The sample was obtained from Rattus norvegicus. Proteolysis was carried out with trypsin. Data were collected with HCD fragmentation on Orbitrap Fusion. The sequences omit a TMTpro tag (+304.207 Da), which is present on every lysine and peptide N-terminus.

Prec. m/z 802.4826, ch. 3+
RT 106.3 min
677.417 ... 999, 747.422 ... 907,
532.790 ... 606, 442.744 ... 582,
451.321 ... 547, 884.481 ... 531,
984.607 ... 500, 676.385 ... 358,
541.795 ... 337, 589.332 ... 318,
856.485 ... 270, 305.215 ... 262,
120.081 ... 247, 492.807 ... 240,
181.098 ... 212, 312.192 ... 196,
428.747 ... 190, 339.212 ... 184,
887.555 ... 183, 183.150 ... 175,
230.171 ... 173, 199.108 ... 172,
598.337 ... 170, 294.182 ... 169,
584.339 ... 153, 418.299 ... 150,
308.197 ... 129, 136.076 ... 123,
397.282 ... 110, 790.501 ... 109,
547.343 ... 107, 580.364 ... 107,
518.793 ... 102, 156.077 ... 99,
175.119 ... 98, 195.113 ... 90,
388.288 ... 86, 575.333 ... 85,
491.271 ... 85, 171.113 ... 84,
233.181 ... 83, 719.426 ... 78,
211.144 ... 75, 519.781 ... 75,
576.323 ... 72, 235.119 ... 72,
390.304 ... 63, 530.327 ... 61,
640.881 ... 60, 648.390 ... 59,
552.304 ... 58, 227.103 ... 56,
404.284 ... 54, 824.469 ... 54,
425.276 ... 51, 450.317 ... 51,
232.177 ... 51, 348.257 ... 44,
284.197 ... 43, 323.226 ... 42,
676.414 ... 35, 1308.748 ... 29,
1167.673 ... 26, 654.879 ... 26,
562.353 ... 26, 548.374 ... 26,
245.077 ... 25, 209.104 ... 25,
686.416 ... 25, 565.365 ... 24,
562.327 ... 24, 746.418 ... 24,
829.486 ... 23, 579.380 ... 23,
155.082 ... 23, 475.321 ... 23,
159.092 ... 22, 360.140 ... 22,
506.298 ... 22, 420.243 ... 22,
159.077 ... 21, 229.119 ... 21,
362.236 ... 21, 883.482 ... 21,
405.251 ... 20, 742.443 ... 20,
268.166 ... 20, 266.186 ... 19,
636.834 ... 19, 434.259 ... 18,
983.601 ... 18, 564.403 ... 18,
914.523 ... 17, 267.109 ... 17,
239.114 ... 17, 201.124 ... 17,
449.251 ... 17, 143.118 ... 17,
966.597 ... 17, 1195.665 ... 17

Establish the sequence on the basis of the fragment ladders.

At charge 3+, a precursor m/z of 802.4826 gives a neutral mass of 2404.426 Da.

y ladder from the C-terminus, baseline water + proton = 19.018:
y1 451.321: +432.303 = K(+304.21)
y2 580.364: +129.043 = E
y3 677.417: +97.053 = P
y4 790.501: +113.084 = L/I
y5 887.555: +97.054 = P
y6 984.607: +97.052 = P
What is left from the last y ion to MH+: 1420.83 = an unread stretch

b-ion ladder, read starting at the N-terminus, from a single proton (1.007):
b1 418.299: +417.292 = L/I with the terminal +304.21
b2 547.343: +129.044 = E
b3 676.385: +129.042 = E
b4 747.422: +71.037 = A
b5 884.481: +137.059 = H
b? 1195.665: +311.184 = an unread stretch
b? 1308.748: +113.083 = L/I

Across the two ladders, b 1308.748 to the complement of y 984.607: 113.09 = L/I

So far the sequence reads LEEAH{311.184}LLPPLPEK, with masses in place of the unread parts. L stands for leucine or isoleucine, which have the same mass.

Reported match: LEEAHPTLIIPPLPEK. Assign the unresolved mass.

- PTL: calculated 311.185, observed 311.184
Whole peptide: calculated 2404.423 Da, measured 2404.426.

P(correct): 0.99
Explained peaks: 171.113 int(PT-CO), 181.098 int(PT-H2O), 183.150 int(IP-CO), 195.113 int(PP), 199.108 int(PT), 209.104 int(AH), 211.144 int(IP), 227.103 int(PE), 235.119 int(HP), 294.182 int(PTL-H2O), 305.215 intact tag, 308.197 int(IPP), 312.192 int(PTL), 339.212 y3^2+, 390.304 a1, 405.251 int(PPLP), 418.299 b1, 425.276 int(PTLI), 442.744 b5^2+, 449.251 int(HPTL), 451.321 y1, 491.271 b6^2+, 492.807 y6^2+, 532.790 b7-H2O^2+, 541.795 b7^2+, 547.343 b2, 562.353 y2-H2O, 580.364 y2, 589.332 b8-H2O^2+, 598.337 b8^2+, 648.390 a3, 654.879 b9^2+, 676.385 b3, 677.417 y3, 719.426 a4, 747.422 b4, 790.501 y4, 856.485 a5, 884.481 b5, 887.555 y5, 966.597 y6-H2O, 984.607 y6, 1167.673 a8, 1195.665 b8, 1308.748 b9